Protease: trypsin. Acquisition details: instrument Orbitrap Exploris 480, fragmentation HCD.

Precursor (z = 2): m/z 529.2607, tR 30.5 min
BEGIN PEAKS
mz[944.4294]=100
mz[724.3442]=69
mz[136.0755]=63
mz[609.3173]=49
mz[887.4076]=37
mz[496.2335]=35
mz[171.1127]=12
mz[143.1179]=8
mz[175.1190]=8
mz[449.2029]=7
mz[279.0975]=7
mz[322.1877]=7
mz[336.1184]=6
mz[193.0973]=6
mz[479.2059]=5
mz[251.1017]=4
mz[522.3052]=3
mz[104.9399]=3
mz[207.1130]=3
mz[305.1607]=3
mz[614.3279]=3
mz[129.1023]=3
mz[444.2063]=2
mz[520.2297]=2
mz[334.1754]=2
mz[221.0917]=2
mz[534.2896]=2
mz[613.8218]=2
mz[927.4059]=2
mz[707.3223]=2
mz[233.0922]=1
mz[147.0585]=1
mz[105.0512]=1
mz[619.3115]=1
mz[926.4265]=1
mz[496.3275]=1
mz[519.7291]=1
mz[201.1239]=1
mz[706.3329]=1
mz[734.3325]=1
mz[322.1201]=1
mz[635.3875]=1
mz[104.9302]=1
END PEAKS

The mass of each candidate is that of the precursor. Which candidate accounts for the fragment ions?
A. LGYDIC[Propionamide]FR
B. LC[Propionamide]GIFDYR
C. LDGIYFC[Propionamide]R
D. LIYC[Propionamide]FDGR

Choice A (LGYDIC[Propionamide]FR). Series b and y, matched ions: 12 for A, 2 for B, 3 for C and 2 for D.

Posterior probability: 0.90
Fragment assignments:
m/z 175.12: y1
m/z 322.19: y2
m/z 496.23: y3
m/z 609.32: y4
m/z 305.16: y4(2+)
m/z 724.34: y5
m/z 887.41: y6
m/z 444.21: y6(2+)
m/z 944.43: y7
m/z 171.11: b2
m/z 334.18: b3
m/z 449.20: b4
m/z 479.21: y3-NH3
m/z 706.33: y5-H2O
m/z 707.32: y5-NH3
m/z 926.43: y7-H2O
m/z 927.41: y7-NH3
m/z 143.12: a2
m/z 193.10: int GY-CO
m/z 221.09: int GY
m/z 251.10: int YD-CO
m/z 279.10: int YD
m/z 322.12: int C[Propionamide]F
m/z 336.12: int GYD
m/z 136.08: imm. Y